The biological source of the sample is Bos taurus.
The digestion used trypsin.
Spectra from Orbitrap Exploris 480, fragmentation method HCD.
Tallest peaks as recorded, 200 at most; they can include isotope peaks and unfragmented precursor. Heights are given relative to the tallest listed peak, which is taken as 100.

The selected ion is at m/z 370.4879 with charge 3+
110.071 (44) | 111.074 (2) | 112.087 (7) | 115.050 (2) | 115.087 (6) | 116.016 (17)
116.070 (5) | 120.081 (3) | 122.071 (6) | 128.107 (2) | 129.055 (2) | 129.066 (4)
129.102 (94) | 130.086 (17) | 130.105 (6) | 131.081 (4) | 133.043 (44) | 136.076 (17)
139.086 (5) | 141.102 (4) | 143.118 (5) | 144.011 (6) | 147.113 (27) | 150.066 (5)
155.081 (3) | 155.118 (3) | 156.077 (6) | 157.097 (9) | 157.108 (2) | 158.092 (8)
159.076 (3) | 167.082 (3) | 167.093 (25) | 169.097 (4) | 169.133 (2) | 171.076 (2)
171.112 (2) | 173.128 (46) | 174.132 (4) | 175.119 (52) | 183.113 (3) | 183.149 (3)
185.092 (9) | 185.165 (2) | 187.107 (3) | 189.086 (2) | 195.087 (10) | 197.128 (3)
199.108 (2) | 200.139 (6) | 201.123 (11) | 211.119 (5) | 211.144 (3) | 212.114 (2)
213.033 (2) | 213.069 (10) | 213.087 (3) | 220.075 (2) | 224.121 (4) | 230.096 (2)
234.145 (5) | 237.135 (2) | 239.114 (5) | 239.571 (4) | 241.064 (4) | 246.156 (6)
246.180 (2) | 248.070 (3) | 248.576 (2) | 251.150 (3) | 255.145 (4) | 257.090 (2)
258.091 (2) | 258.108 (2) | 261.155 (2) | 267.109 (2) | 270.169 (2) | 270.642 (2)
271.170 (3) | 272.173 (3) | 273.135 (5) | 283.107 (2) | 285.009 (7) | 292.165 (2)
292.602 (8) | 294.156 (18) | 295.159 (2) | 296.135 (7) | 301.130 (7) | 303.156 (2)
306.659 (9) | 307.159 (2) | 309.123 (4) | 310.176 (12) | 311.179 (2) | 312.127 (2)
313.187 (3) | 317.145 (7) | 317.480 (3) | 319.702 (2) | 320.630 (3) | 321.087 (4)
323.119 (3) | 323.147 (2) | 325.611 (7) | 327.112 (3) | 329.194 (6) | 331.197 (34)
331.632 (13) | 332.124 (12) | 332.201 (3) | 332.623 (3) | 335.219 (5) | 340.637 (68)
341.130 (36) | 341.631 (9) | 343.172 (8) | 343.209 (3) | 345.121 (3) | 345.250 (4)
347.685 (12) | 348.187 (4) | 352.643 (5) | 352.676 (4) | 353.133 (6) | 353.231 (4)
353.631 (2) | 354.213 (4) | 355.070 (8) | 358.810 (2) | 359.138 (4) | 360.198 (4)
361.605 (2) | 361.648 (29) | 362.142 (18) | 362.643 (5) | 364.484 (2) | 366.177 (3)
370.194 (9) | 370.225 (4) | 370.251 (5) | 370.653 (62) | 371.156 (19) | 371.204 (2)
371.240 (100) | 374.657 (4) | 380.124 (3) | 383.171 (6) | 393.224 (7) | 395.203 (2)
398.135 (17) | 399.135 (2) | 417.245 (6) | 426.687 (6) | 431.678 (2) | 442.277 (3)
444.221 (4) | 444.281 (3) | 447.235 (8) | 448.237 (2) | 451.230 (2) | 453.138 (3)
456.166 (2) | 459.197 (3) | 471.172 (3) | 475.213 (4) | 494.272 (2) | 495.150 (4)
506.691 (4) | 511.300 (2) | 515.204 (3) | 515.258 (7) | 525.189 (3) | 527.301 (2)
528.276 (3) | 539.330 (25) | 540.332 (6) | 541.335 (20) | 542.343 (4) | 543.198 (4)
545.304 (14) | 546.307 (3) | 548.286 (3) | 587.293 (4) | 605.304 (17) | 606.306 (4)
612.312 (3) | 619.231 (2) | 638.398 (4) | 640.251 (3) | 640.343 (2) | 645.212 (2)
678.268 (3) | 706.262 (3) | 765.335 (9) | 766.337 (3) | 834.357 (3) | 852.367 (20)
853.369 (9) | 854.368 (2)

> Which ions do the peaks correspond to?
129.102 [y1-H2O]; 133.043 [a1]; 110.071 [H immonium]; 147.113 [y1]; 852.367 [y7]; 130.086 [y1-NH3]; 136.076 [Y immonium]; 605.304 [y5]; 310.176 [y2]; 765.335 [y6]; 853.369 [y7 iso1]; 447.235 [y3]; 317.145 [y8+++]; 296.135 [int GTH]; 426.687 [y7++]; 130.105 [y1-H2O iso1]; 383.171 [y6++]; 606.306 [y5 iso1]; 475.213 [y8++]; 587.293 [y5-H2O]; 374.657 [y6-NH3++]; 224.121 [y3++]; 640.251 [int PSC(+57.02)GTH]; 317.480 [y8+++ iso1]; 548.286 [y4]; 834.357 [y7-H2O]; 327.112 [b3-H2O]; 459.197 [int GTHY]; 345.121 [b3]; 766.337 [y6 iso1]; 448.237 [y3 iso1]; 111.074 [H immonium iso1]; 258.091 [b2]; 364.484 [precursor-H2O+++]; 303.156 [y5++]; 854.368 [y7 iso2]; 311.179 [y2 iso1]; 292.165 [y2-H2O]; 456.166 [int C(+57.02)GTH]; 230.096 [a2]; 645.212 [b6-H2O]

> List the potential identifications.
C(+57.02)PSC(+57.02)GTHYK (near certain, 99%)